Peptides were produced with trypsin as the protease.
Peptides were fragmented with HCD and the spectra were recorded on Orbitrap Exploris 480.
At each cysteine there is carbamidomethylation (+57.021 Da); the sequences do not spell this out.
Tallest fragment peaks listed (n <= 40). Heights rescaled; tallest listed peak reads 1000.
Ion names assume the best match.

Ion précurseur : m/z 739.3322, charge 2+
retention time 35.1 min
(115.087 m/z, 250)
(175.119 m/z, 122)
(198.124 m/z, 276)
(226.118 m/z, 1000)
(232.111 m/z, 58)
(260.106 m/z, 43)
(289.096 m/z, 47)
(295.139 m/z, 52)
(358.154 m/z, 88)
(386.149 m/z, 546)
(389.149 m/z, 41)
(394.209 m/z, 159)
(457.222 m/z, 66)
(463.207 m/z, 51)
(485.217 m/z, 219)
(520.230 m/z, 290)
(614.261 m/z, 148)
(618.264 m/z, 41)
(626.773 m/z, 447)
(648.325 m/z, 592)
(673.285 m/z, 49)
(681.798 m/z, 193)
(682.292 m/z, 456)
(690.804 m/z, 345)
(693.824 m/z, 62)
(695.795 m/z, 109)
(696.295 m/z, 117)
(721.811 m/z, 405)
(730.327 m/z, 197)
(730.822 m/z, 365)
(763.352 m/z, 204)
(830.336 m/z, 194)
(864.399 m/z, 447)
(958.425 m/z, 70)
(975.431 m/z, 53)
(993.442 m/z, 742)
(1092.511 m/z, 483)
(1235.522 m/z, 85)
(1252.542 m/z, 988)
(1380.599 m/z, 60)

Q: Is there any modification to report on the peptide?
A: Modifications to report: none.

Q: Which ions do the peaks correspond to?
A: 175.119 = y(1) | 463.207 = y(3) | 520.230 = y(4) | 648.325 = y(5) | 763.352 = y(6) | 864.399 = y(7) | 993.442 = y(8) | 1092.511 = y(9) | 1252.542 = y(10) | 626.773 = y(10)++ | 1380.599 = y(11) | 690.804 = y(11)++ | 226.118 = b(2) | 386.149 = b(3) | 485.217 = b(4) | 614.261 = b(5) | 830.336 = b(7) | 958.425 = b(8) | 975.431 = y(8)-H2O | 1235.522 = y(10)-NH3 | 618.264 = y(10)-NH3++ | 681.798 = y(11)-H2O++ | 682.292 = y(11)-NH3++ | 198.124 = a(2) | 358.154 = a(3) | 457.222 = a(4) | 730.327 = p-H2O++ | 730.822 = p-NH3++ | 232.111 = int(CV-CO) | 260.106 = int(CV) | 289.096 = int(QC) | 389.149 = int(CVE)

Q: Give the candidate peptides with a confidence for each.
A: PQCVETDKGCQR, probability 99%

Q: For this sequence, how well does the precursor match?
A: The calculated m/z comes out at 739.3298, for an error of +3.3 ppm.